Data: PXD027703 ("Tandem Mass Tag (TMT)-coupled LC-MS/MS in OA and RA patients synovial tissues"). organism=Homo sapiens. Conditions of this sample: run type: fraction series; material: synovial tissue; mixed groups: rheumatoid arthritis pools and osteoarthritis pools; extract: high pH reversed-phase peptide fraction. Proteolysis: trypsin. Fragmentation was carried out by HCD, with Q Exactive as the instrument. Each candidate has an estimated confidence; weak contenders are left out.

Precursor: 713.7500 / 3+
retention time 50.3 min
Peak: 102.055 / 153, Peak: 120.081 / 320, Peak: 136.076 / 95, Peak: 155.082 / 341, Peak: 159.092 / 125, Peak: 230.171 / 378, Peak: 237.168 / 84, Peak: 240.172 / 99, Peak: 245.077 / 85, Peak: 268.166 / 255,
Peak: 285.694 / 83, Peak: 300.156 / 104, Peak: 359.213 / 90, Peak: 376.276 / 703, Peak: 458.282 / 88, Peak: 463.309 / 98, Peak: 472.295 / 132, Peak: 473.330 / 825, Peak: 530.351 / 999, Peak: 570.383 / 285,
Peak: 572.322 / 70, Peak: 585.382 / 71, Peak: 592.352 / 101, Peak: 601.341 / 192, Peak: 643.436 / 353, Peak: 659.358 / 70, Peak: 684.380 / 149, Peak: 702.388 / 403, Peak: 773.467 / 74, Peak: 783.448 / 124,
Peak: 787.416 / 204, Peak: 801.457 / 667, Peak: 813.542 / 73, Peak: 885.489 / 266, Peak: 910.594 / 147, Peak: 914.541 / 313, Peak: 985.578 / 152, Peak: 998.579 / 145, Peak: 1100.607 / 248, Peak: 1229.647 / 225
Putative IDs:
1) [+229.1629]-ELETVLADEPGLLGPK[+229.1629] (prob. 0.99)
Chemical formula: C91[13C]8H165N19[15N]2O30 | Theoretical neutral mass: 2138.2240 Da | Error: +1.9 ppm | Matched intensity: 77% | Bond coverage: 14 of 15 | Protein: Nck-associated protein 1-like (NCKAP1L, P55160) | Protein's organism: Homo sapiens | Measured neutral mass: 2138.228 Da
Ions assigned: 376.276 y1 +K[+229.1629] | 473.330 y2 +P | 237.168 y2++ | 530.351 y3 +G | 643.436 y4 +L | 813.542 y6 +GL | 910.594 y7 +P | 359.213 b1 +[+229.1629]-E | 472.295 b2 +L | 601.341 b3 +E | 702.388 b4 +T | 801.457 b5 +V | 914.541 b6 +L | 985.578 b7 +A | 1100.607 b8 +D | 1229.647 b9 +E | 684.380 b4-H2O | 783.448 b5-H2O | 773.467 a5 | 155.082 int. PG | 245.077 int. DE | 268.166 int. PGL | 300.156 int. LAD | 102.055 immonium E | 230.171 whole tag